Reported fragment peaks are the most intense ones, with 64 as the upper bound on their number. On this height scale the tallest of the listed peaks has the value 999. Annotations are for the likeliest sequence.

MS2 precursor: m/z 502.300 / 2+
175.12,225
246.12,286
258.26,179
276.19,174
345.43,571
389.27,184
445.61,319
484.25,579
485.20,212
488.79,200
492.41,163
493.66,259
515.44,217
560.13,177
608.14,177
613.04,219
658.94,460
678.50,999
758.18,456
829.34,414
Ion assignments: {"678.50": "y_6", "345.43": "y_3", "758.18": "b_7", "829.34": "b_8", "445.61": "y_8^2+", "246.12": "y_2", "175.12": "y_1", "515.44": "y_5", "389.27": "y_7^2+", "258.26": "y_5^2+", "560.13": "b_5"}
Plausible peptides:
1. (ac)-AIVYAVVAR	99%
Mods: acetylation on the N-terminus
Calculated mass: 1002.5862 Da
Bond coverage: 8 of 8
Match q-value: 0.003
Order not shown by the fragments: none

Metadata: The sample was obtained from Oryza sativa. Protease used: trypsin. Data acquired on LTQ Orbitrap. Fragment masses are of low resolution, good to about 0.5 m/z.